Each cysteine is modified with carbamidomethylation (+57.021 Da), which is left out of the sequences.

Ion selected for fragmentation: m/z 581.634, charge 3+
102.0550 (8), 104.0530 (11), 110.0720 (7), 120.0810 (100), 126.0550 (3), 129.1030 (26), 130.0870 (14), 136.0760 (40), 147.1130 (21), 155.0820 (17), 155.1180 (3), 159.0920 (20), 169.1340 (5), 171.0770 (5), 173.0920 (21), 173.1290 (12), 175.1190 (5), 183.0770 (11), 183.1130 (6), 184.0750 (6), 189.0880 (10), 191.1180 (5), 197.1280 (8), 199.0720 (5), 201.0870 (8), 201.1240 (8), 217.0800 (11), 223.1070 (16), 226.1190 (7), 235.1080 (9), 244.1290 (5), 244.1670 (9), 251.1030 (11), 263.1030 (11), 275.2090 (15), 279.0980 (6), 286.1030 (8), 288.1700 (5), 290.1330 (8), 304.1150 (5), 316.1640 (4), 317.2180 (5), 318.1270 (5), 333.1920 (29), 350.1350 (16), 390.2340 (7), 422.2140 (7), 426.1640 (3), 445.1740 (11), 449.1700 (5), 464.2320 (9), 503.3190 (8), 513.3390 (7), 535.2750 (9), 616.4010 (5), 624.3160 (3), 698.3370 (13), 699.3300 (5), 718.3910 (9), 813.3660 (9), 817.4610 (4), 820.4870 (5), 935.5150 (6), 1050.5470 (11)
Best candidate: LSESYLDDGFILDKK (very high)
Calculated mass: 1741.8774 Da
Explained intensity: 43%
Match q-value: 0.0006
What each peak is:
- imm(F), 120.0810
- imm(Y), 136.0760
- y1-H2O, 129.1030
- y1, 147.1130
- y2, 275.2090
- y1-NH3, 130.0870
- a2, 173.1290
- y9, 1050.5470
- y4, 503.3190
- imm(E), 102.0550
- b2, 201.1240
- internal-SES-H2O, 286.1030
- y3, 390.2340
- y8, 935.5150
- b2-H2O, 183.1130
- y5, 616.4010
- internal-SES, 304.1150
- y7, 820.4870

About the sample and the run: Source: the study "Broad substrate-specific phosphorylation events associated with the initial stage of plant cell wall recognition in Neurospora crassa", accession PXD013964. Species: Neurospora crassa. Experimental condition: strain: FGSC 2489; genotype: wild type; medium: Vogel's salts, pre-grown on 2% sucrose; treatment: D-galacturonic acid + L-rhamnose; dose: 1 mM each; time: 2 minute. Proteins were subjected to digestion with trypsin. Run on Q Exactive.